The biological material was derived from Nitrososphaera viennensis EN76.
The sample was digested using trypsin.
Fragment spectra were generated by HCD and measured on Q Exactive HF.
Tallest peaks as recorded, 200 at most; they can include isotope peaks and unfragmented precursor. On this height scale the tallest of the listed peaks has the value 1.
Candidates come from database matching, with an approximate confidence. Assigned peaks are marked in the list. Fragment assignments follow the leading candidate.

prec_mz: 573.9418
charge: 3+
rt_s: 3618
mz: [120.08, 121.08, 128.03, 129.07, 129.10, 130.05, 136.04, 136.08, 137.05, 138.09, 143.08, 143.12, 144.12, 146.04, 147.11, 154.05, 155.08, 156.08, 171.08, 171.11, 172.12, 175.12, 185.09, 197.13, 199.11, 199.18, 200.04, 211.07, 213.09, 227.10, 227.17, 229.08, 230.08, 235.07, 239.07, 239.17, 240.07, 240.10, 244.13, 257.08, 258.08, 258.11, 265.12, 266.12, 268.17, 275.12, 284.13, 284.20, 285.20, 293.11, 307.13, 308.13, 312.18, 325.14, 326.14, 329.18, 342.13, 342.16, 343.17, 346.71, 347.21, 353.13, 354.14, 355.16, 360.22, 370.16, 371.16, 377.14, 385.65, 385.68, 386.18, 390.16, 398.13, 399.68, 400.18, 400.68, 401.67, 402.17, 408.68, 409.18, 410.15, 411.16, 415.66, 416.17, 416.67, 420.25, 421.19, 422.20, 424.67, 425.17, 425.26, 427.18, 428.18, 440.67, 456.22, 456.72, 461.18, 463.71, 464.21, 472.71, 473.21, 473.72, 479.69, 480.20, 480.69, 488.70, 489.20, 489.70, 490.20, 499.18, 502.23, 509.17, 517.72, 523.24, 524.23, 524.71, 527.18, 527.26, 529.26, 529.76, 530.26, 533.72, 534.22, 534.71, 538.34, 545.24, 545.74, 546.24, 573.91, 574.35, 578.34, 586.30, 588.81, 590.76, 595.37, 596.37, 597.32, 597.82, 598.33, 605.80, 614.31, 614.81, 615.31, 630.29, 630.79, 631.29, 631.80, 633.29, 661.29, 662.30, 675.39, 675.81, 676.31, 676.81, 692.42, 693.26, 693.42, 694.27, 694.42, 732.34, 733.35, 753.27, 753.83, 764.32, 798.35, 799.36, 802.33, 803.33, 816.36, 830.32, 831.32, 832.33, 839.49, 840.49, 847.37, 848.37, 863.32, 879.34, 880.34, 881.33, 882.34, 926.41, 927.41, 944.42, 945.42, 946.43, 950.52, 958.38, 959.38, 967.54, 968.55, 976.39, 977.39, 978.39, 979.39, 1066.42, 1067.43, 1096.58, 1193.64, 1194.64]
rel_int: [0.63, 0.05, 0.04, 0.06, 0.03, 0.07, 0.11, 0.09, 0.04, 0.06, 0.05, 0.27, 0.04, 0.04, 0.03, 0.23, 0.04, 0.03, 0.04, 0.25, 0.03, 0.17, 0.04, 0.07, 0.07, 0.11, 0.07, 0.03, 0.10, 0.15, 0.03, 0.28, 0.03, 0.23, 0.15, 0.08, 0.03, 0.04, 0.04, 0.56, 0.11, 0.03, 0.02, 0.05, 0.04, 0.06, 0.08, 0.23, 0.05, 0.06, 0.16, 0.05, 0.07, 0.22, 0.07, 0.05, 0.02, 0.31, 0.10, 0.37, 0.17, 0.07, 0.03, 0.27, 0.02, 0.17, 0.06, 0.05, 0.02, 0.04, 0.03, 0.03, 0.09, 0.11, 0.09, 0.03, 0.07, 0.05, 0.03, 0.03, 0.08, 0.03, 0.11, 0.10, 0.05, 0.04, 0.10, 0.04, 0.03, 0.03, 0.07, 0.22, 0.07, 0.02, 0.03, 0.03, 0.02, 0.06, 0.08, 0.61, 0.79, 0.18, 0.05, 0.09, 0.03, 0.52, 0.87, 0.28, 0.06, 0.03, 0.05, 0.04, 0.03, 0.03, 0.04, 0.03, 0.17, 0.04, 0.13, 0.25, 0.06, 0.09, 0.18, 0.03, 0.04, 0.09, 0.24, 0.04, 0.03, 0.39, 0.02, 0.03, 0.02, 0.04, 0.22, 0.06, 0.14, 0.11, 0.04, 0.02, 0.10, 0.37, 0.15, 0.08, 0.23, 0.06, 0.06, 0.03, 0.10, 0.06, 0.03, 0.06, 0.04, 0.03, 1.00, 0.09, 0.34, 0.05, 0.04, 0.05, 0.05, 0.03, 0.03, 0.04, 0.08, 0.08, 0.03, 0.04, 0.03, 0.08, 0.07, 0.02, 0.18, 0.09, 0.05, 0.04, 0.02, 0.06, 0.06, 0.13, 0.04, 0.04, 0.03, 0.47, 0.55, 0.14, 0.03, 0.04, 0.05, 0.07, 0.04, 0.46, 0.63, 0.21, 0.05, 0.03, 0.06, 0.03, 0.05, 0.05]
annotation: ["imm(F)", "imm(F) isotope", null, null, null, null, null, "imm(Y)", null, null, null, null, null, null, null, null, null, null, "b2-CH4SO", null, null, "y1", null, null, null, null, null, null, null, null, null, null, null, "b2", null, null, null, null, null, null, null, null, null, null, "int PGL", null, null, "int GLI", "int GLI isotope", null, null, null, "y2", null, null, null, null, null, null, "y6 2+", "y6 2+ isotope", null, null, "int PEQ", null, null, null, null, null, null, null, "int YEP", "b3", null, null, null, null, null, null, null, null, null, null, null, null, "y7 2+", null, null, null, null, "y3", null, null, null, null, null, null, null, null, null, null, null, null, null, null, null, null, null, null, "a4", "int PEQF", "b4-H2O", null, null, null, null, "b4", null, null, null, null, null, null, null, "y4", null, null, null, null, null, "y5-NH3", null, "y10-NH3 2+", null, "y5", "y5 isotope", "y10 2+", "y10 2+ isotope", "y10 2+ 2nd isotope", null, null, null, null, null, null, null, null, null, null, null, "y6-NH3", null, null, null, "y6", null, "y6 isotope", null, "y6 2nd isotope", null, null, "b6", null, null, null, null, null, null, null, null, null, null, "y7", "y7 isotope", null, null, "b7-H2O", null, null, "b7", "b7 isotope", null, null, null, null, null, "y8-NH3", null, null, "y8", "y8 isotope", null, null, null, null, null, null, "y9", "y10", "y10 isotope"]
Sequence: SM[Oxidation]YEPEQFPGLIHR
P(correct): 0.99
Other contenders: n/a
PTMs: oxidation on M2 | Calculated monoisotopic mass: 1718.8086 Da | Error: -2.9 ppm | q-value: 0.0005 | Protein match: TATA-box-binding protein (tbp, A0A060HKL2) | Protein positions: 140-153 | Neutral mass: 1718.804 Da